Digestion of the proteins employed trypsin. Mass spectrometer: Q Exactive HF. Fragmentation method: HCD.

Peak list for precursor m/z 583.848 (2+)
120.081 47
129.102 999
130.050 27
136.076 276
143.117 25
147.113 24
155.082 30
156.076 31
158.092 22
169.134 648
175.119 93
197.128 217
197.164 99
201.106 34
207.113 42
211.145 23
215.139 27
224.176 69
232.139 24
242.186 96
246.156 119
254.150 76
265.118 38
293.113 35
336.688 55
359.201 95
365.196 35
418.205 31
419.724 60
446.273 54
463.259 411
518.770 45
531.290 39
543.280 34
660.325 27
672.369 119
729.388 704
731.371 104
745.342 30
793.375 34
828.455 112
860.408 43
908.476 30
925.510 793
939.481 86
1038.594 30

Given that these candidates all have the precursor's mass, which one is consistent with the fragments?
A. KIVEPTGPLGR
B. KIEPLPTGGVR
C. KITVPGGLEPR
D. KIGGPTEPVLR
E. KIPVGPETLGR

E (KIPVGPETLGR). Totals of matched b and y ions: 6 for A, 5 for B, 5 for C, 5 for D and 12 for E.

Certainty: almost certain
Ion assignments:
175.12  y1
232.14  y2
446.27  y4
672.37  y6
336.69  y6^2
729.39  y7
365.20  y7^2
828.46  y8
925.51  y9
463.26  y9^2
1038.59  y10
242.19  b2
158.09  y1-NH3
908.48  y9-NH3
224.18  b2-H2O
155.08  internal GP
169.13  internal PV-CO
197.13  internal PV
211.15  internal IP
215.14  internal TL
254.15  internal PVG